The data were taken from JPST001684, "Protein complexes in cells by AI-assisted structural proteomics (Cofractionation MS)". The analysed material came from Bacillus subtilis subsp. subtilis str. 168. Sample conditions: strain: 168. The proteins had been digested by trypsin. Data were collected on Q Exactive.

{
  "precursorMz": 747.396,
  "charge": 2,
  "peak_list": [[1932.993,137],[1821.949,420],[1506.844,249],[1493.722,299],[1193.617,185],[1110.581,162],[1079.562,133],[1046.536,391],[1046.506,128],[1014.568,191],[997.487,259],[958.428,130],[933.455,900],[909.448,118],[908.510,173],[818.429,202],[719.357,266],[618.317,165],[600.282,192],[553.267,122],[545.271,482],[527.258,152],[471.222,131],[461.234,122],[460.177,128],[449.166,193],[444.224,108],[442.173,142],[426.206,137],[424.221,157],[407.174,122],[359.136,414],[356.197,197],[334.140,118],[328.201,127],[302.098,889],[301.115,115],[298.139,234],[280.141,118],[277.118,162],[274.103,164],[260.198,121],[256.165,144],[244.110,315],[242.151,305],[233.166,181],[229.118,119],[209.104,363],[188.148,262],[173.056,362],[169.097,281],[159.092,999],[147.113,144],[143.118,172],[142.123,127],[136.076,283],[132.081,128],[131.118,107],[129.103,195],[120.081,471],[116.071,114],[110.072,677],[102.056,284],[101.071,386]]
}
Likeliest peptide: AAIQLTE[Methyl]SLEGYGK [very low, 35%] or anything else [moderate, 65%]
Observed mass: 1492.777 Da
Annotation: Q immonium 101.071 | E immonium 102.056 | y1-H2O 129.103 | Y immonium 136.076 | y1 147.113 | b3 256.165 | y4 424.221 | y5 553.267 | y9 997.487 | y10 1110.581